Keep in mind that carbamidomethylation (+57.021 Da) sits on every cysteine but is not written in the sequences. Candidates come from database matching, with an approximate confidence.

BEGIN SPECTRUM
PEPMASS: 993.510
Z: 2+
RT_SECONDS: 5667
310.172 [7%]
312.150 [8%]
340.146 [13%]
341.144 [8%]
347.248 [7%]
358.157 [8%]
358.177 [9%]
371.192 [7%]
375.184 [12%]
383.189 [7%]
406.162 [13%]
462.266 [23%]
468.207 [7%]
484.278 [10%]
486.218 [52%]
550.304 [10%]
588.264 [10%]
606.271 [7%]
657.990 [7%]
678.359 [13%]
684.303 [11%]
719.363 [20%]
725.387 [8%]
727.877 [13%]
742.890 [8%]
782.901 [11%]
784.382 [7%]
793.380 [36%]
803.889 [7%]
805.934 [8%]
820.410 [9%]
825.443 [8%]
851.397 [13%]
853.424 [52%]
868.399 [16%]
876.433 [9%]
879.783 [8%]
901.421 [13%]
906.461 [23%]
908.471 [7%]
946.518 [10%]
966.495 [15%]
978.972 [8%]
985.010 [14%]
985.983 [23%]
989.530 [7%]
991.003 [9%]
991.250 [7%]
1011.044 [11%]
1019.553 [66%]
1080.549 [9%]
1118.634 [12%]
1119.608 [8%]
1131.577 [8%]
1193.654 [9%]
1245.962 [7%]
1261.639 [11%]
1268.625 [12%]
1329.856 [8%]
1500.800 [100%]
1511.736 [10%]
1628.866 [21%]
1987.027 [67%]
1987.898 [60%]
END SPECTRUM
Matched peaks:
mz,ion
550.30,y4+
678.36,y5+
793.38,y6+
906.46,y7+
1019.55,y8+
1118.63,y9+
1500.80,y13+
1628.87,y14+
358.16,b3+
486.22,b4+
868.40,b8+
1080.55,b10+
1193.65,b11+
805.93,y14-H2O++
340.15,b3-H2O+
468.21,b4-H2O+
985.01,precursor-NH3++
383.19,internal PGDI
Peptide call: EDIQPGDIVLIDQFIDR - 0.99
Modified residues: none
Calculated monoisotopic mass: 1985.0106 Da
Explained intensity: 41%
Backbone bonds with an ion: 8 of 16
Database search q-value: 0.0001
Neutral mass: 1985.005 Da

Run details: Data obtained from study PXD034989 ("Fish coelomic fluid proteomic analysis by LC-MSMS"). Protease: trypsin. Spectrometer: timsTOF Pro.